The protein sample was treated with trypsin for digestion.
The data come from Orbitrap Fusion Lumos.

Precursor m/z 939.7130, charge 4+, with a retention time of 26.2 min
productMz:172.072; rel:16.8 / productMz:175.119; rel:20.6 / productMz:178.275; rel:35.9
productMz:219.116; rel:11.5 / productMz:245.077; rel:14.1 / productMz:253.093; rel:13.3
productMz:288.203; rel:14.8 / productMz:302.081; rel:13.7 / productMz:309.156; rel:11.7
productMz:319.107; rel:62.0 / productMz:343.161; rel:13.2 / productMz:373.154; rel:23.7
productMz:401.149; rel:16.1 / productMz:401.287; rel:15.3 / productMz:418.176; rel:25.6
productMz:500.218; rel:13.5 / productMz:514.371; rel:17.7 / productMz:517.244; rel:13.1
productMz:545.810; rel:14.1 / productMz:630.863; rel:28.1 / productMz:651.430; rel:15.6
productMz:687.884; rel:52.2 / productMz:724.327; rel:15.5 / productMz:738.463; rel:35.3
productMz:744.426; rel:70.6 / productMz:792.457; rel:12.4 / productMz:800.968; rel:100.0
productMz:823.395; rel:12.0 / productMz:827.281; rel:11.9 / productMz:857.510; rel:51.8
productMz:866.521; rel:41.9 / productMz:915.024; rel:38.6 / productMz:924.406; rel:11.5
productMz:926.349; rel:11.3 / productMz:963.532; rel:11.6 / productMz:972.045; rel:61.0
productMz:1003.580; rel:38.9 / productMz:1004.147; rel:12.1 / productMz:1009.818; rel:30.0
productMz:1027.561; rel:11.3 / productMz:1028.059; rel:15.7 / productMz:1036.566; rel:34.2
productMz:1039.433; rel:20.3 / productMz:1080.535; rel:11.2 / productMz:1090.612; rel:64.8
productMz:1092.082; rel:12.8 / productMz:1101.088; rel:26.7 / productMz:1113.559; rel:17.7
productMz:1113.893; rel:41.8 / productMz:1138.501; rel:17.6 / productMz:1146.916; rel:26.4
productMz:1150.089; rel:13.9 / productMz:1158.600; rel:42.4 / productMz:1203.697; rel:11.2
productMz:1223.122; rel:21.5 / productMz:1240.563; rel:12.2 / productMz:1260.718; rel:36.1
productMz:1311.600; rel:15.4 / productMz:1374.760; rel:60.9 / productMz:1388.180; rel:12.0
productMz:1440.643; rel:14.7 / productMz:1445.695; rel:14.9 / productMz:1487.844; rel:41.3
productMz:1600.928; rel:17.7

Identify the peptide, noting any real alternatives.
GNM(ox)VVLVHDSGDAEDEENDILLNGLSHQSHLILR
Confidence: 0.99

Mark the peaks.
175.12,y1
288.20,y2
401.29,y3
514.37,y4
651.43,y5
738.46,y6
866.52,y7
1003.58,y8
1090.61,y9
545.81,y9++
1203.70,y10
1260.72,y11
630.86,y11++
1374.76,y12
687.88,y12++
1487.84,y13
744.43,y13++
1600.93,y14
800.97,y14++
857.51,y15++
915.02,y16++
972.05,y17++
1036.57,y18++
1101.09,y19++
1158.60,y20++
1223.12,y21++
1388.18,y25++
1445.70,y26++
1009.82,y27+++
1080.54,y29+++
1113.56,y30+++
172.07,b2
319.11,b3
418.18,b4
517.24,b5
1240.56,b12
1311.60,b13
1440.64,b14
792.46,y14-NH3++
963.53,y17-NH3++
1027.56,y18-H2O++
1028.06,y18-NH3++
1092.08,y19-H2O++
1150.09,y20-NH3++
302.08,b3-NH3
401.15,b4-NH3
500.22,b5-NH3
245.08,int. ED
253.09,int. HD
343.16,int. NDI
1113.89,y30+++ isotope

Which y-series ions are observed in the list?
y1, y2, y3, y4, y5, y6, y7, y8, y9, y10, y11, y12, y13, y14, y15, y16, y17, y18, y19, y20, y21, y25, y26, y27, y29 and y30.

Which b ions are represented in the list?
b2, b3, b4, b5, b12, b13 and b14.

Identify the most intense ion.
Ion y14++ is the peak at m/z 800.968: the last 14 residues (LLNGLSHQSHLILR), charge 2+.

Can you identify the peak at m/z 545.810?
The signal at m/z 545.810 corresponds to y9++, namely the last 9 residues (SHQSHLILR), charge 2+.